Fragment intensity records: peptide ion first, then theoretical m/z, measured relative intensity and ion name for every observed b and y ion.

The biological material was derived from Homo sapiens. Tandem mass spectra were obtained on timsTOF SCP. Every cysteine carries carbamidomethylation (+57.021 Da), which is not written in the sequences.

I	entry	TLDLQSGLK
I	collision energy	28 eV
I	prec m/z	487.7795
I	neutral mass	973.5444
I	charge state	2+
[760.420, 999] = y7+ | [645.393, 490] = y6+ | [404.250, 389] = y4+ | [873.504, 385] = y8+ | [260.197, 215] = y2+ | [532.309, 186] = y5+ | [571.309, 153] = b5+ | [317.218, 69] = y3+ |
[330.166, 33] = b3+

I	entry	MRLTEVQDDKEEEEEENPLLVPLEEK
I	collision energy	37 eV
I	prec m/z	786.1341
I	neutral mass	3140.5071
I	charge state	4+
[615.335, 999] = y5+ | [827.487, 999] = y7+ | [866.888, 784] = b14++ | [519.316, 745] = y9++ | [802.367, 696] = b13++ | [714.403, 657] = y6+ | [502.281, 640] = b4+ | [405.198, 624] = y3+ |
[673.324, 613] = b11++ | [576.337, 601] = y10++ | [940.571, 558] = y8+ | [1158.021, 536] = b19++ | [1052.952, 469] = b17++ | [1037.624, 403] = y9+ | [858.450, 386] = b7+ | [737.846, 342] = b12++ |
[631.323, 331] = b5+ | [730.392, 199] = b6+ | [1088.504, 132] = b9+

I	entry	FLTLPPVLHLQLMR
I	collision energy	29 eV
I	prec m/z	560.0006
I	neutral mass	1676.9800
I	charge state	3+
[602.355, 999] = y10++ | [660.386, 907] = y5+ | [261.160, 772] = b2+ | [553.829, 739] = y9++ | [910.529, 672] = y7+

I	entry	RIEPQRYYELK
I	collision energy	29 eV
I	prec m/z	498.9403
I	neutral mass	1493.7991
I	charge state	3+
[618.312, 999] = b9++ | [390.727, 409] = b6++ | [715.366, 378] = y5+ | [399.235, 257] = b3+ | [472.259, 254] = b7++ | [552.303, 246] = y4+ | [548.793, 232] = y8++ | [260.197, 229] = y2+ |
[613.314, 226] = y9++ | [553.791, 224] = b8++ | [674.854, 218] = b10++ | [624.346, 155] = b5+ | [1096.579, 155] = y8+ | [1235.617, 113] = b9+ | [500.267, 83] = y7++

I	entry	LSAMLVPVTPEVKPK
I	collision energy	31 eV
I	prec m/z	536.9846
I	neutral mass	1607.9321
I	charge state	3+
[403.201, 999] = b4+ | [516.285, 738] = b5+ | [471.329, 445] = y4+ | [399.740, 383] = y7++ | [497.800, 364] = y9++ | [372.261, 361] = y3+ | [244.166, 355] = y2+ | [349.216, 355] = y6++ |
[697.424, 342] = y6+ | [600.372, 336] = y5+ | [897.540, 296] = y8+ | [994.593, 283] = y9+ | [615.353, 277] = b6+ | [798.472, 218] = y7+ | [811.475, 106] = b8+ | [712.406, 103] = b7+

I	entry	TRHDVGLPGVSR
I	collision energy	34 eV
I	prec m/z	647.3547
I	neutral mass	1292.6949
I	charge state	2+
[1032.558, 999] = b10+ | [510.242, 897] = b4+ | [685.399, 851] = y7+ | [784.468, 851] = y8+ | [395.215, 749] = b3+ | [262.151, 731] = y2+ | [515.294, 647] = y5+ | [933.490, 555] = b9+ |
[258.156, 389] = b2+ | [779.416, 213] = b7+